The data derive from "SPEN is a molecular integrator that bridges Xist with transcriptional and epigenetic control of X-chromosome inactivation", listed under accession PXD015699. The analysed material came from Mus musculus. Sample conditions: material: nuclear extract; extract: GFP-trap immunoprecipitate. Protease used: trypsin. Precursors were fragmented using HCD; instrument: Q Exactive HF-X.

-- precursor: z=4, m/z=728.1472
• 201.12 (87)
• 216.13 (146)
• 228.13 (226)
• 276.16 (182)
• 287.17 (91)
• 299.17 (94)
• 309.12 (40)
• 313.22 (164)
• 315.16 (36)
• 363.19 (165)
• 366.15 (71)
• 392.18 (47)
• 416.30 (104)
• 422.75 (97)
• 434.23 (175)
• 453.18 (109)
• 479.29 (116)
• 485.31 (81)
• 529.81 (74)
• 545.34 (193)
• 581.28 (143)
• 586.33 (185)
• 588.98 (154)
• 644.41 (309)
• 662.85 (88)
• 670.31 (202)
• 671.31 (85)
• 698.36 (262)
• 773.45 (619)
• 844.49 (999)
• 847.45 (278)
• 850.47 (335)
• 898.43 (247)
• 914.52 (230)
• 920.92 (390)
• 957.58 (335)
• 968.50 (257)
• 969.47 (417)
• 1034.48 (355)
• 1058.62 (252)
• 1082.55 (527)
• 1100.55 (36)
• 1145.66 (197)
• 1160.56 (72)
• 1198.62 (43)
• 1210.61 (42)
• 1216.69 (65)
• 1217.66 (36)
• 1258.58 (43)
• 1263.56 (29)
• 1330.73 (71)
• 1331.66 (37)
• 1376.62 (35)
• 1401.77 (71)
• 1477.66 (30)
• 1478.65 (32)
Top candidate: KGGPSAGDVEAIKNAIANASTLAEVERLK
Confidence in the match: near certain, 99%
Mods: none
Chemical formula: C124H213N37O43
Theoretical neutral mass: 2908.5618 Da
Precursor error: -0.7 ppm
Matched intensity: 69%
Source protein: U2 small nuclear ribonucleoprotein A' (Snrpa1, P57784)
Residues whose order the peaks leave open: K1-D8, V9-E10, R27-K29
Explained peaks: y3 at 416.30, y4 at 545.34, y5 at 644.41, y6 at 773.45, y7 at 844.49, y7 2+ at 422.75, y8 at 957.58, y8 2+ at 479.29, y9 at 1058.62, y9 2+ at 529.81, y10 at 1145.66, y11 at 1216.69, y12 at 1330.73, y13 at 1401.77, y16 2+ at 850.47, y17 2+ at 914.52, b8 at 670.31, b10 at 898.43, b11 at 969.47, b12 at 1082.55, b14 2+ at 662.85, b15 2+ at 698.36, b18 2+ at 847.45, b19 3+ at 588.98, b21-NH3 2+ at 968.50, internal NAI at 299.17, internal AIK at 313.22